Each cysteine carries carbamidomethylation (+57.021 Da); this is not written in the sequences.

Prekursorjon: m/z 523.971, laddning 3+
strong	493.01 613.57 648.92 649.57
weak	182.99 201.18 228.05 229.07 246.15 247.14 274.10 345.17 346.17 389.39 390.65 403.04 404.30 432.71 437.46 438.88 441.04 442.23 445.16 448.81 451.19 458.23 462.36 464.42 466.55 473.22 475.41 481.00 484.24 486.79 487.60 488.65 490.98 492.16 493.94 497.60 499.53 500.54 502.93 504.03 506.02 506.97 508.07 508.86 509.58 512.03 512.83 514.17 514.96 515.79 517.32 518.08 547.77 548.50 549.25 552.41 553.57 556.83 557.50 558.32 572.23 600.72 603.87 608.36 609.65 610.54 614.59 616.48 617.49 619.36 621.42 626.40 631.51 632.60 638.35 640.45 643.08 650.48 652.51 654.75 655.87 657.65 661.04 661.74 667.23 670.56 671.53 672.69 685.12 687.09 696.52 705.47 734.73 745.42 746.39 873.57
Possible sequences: {"CLAIQGPAKLETLR": 0.99}
Modifications: only the fixed ones; Calculated monoisotopic mass: 1568.8708 Da; Matched intensity: 32%; Bond coverage: 4 of 13; Neutral mass: 1568.891 Da
Matched peaks: 493.01 (y9^2); 556.83 (y10^2); 613.57 (y11^2); 648.92 (y12^2); 274.10 (b2); 345.17 (b3); 458.23 (b4); 246.15 (a2)

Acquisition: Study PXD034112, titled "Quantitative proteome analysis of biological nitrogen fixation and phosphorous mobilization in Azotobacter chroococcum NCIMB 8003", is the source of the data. The sample: organism: Azotobacter chroococcum; strain: NCIMB 8003; material: cells. The enzyme used for digestion was trypsin. MS instrument: Orbitrap Fusion | fragmentation: CID. MS2 resolution: low (0.5 m/z tolerance).